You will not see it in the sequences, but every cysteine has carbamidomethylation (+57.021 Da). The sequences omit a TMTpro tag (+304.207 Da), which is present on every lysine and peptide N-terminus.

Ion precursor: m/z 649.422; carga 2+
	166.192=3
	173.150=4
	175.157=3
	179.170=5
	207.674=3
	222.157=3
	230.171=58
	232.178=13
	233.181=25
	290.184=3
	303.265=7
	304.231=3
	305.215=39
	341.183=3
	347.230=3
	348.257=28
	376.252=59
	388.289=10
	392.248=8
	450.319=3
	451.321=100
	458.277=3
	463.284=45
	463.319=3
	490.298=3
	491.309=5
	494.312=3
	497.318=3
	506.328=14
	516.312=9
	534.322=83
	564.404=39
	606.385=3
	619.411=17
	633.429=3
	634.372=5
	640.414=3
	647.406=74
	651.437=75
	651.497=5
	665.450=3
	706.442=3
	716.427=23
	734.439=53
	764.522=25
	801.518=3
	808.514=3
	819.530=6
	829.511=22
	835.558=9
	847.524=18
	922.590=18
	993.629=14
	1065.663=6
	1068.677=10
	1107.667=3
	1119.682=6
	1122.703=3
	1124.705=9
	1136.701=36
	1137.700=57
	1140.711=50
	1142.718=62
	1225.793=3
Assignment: ASAISIK
Estimated confidence: very strong, 98%
Other contenders: nothing close
Modified residues: only the fixed ones
Elemental formula: C46[13C]14H106N10[15N]4O16
Intensity explained: 63%
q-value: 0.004
Protein: PEST proteolytic signal-containing nuclear protein (PCNP, Q8WW12)
Residues: 83-89
Observed mass: 1296.829 Da
Order not fixed by the main ion series: none
Marked peaks:
	166.192=3 <?>
	173.150=4 <?>
	175.157=3 <?>
	179.170=5 <?>
	207.674=3 <?>
	222.157=3 <?>
	230.171=58 <?>
	232.178=13 <?>
	233.181=25 <?>
	290.184=3 <?>
	303.265=7 <?>
	304.231=3 <?>
	305.215=39 <tag ion>
	341.183=3 <?>
	347.230=3 <?>
	348.257=28 <a1>
	376.252=59 <b1>
	388.289=10 <?>
	392.248=8 <?>
	450.319=3 <?>
	451.321=100 <y1>
	458.277=3 <?>
	463.284=45 <b2>
	463.319=3 <?>
	490.298=3 <?>
	491.309=5 <?>
	494.312=3 <?>
	497.318=3 <?>
	506.328=14 <a3>
	516.312=9 <b3-18>
	534.322=83 <b3>
	564.404=39 <y2>
	606.385=3 <?>
	619.411=17 <a4>
	633.429=3 <y3-18>
	634.372=5 <?>
	640.414=3 <prec-18^2+>
	647.406=74 <b4>
	651.437=75 <y3>
	651.497=5 <?>
	665.450=3 <?>
	706.442=3 <a5>
	716.427=23 <b5-18>
	734.439=53 <b5>
	764.522=25 <y4>
	801.518=3 <?>
	808.514=3 <?>
	819.530=6 <a6>
	829.511=22 <b6-18>
	835.558=9 <y5>
	847.524=18 <b6>
	922.590=18 <y6>
	993.629=14 <?>
	1065.663=6 <?>
	1068.677=10 <?>
	1107.667=3 <?>
	1119.682=6 <?>
	1122.703=3 <?>
	1124.705=9 <?>
	1136.701=36 <?>
	1137.700=57 <?>
	1140.711=50 <?>
	1142.718=62 <?>
	1225.793=3 <?>

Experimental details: The specimen is from Homo sapiens. Recorded for this sample: material: cells; health: childhood B cell precursor acute lymphoblastic leukemia; extract: soluble protein after heat treatment; fraction: 57. Proteins were cut into peptides with trypsin. The instrument was Q Exactive HF, and the fragmentation method was HCD.